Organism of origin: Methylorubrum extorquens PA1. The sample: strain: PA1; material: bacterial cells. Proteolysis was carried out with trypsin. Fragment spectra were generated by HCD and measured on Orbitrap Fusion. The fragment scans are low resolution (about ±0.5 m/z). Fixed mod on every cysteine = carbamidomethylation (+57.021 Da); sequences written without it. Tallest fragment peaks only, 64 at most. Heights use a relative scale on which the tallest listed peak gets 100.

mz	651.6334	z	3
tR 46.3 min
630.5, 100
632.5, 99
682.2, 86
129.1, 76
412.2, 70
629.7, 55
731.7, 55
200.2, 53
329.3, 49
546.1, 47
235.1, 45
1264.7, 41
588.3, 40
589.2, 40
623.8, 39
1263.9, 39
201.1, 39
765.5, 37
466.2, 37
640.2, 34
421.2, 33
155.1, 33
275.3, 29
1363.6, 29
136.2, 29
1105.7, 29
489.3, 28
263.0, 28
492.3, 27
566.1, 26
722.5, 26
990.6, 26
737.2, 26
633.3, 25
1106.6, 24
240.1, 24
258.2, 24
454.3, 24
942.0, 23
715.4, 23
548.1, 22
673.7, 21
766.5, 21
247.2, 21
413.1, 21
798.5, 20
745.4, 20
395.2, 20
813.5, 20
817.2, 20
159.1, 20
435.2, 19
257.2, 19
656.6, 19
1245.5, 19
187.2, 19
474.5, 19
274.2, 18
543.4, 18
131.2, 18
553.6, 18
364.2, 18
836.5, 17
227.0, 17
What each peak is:
| m/z | ion |
|---|---|
| 275.3 | y2+ +QK |
| 412.2 | y3+ +H |
| 543.4 | y4+ +M |
| 990.6 | y8+ |
| 553.6 | y9++ +D |
| 632.5 | y11++ +SA |
| 682.2 | y12++ +V |
| 731.7 | y13++ +V |
| 129.1 | b2+ +AG |
| 200.2 | b3+ +A |
| 329.3 | b4+ +E |
| 492.3 | b5+ +Y |
| 257.2 | y2-H2O+ |
| 258.2 | y2-NH3+ |
| 395.2 | y3-NH3+ |
| 798.5 | y6-H2O+ |
| 722.5 | y13-H2O++ |
| 136.2 | imm Y |
| 413.1 | y3+ 13C |
First choice: AGAEYVVSADSSCLMHQK (confidence 99%)
PTMs: only the fixed ones
Chemical formula: C81H129N23O29S2
Calculated monoisotopic mass: 1951.8768 Da
Share of listed intensity explained: 37%
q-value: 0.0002
Observed mass: 1951.878 Da
Residues whose order the peaks leave open: A1-G2, S8-A9, S11-L14, Q17-K18